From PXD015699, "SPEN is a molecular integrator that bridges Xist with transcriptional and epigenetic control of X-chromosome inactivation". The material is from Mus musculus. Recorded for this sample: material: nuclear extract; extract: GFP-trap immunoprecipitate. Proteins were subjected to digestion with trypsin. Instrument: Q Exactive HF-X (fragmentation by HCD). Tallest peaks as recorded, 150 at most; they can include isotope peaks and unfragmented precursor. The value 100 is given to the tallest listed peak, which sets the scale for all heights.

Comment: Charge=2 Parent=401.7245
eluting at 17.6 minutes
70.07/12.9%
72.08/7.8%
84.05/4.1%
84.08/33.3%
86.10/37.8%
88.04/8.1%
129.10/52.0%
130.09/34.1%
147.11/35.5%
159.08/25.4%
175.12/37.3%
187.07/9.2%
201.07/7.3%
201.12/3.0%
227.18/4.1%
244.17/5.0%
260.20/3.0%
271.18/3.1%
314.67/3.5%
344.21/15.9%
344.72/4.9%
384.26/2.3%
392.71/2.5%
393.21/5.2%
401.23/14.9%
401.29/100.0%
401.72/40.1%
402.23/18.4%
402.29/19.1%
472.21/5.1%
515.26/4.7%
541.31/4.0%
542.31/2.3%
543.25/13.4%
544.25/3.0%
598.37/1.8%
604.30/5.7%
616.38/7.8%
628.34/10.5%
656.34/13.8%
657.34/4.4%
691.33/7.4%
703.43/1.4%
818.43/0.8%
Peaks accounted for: 84.05 immonium E-H2O; 84.08 immonium K-NH3; 86.10 immonium L/I; 88.04 a1; 129.10 y1-H2O; 130.09 y1-NH3; 147.11 y1; 159.08 a2; 187.07 b2; 260.20 y2; 344.21 y6²⁺; 393.21 parent-NH3²⁺; 401.72 parent²⁺; 472.21 b4; 515.26 a5; 543.25 b5; 544.25 b5 iso1; 598.37 y5-H2O; 616.38 y5; 628.34 a6; 656.34 b6; 657.34 b6 iso1
Likeliest peptide: DAERALK
Chance of being right: 99%
Modifications: none
Monoisotopic mass: 801.4345 Da
Explained intensity: 58%
Protein match: U2 snRNP-associated SURP motif-containing protein (U2surp, Q6NV83)
Residues: 330-336
Measured neutral mass: 801.434 Da